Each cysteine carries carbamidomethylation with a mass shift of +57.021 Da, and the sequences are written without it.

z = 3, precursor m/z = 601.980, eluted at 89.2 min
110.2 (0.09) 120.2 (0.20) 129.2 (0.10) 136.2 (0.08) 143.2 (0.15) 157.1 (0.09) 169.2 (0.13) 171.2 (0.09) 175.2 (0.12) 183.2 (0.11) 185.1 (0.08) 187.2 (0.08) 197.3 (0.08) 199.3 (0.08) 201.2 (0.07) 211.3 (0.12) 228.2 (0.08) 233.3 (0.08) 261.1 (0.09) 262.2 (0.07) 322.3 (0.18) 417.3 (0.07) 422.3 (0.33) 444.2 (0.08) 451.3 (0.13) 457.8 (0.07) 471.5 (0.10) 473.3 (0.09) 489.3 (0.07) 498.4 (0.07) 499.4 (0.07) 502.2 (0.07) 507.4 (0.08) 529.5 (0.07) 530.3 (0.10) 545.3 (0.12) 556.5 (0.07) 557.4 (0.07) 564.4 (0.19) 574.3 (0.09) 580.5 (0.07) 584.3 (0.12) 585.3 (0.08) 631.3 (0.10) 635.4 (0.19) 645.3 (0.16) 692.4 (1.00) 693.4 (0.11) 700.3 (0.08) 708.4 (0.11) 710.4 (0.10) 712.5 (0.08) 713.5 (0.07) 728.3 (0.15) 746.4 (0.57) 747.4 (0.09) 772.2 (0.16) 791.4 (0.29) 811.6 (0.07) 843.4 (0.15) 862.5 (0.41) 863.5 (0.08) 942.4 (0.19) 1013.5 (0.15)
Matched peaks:
175.2  y1
322.3  y2
451.3  y3
564.4  y4
635.4  y5
692.4  y6
791.4  y7
862.5  y8
199.3  b2
417.3  b3
631.3  b5
746.4  b6
843.4  b7
422.3  b7++
942.4  b8
1013.5  b9
507.4  b9++
157.1  y1-H2O
728.3  b6-H2O
498.4  b9-H2O++
171.2  a2
120.2  immonium F
693.4  y6 13C
747.4  b6 13C
863.5  y8 13C
Peptide: TPW(+31.99)TLDPVAVGALEFR, 0.85
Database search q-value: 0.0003
Observed mass: 1802.918 Da
Stretches of unproven order: T1-P2, T4-L5

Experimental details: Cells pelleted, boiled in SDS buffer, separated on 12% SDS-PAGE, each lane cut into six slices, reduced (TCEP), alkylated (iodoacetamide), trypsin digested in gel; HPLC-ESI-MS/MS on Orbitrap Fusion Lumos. Recorded for this sample: organism: Salmonella enterica serovar Typhimurium; material: cells; medium: M9CA medium with glucose. Cleavage enzyme: trypsin. Instrument of acquisition: Orbitrap Fusion Lumos. Fragment masses are of low resolution, good to about 0.5 m/z.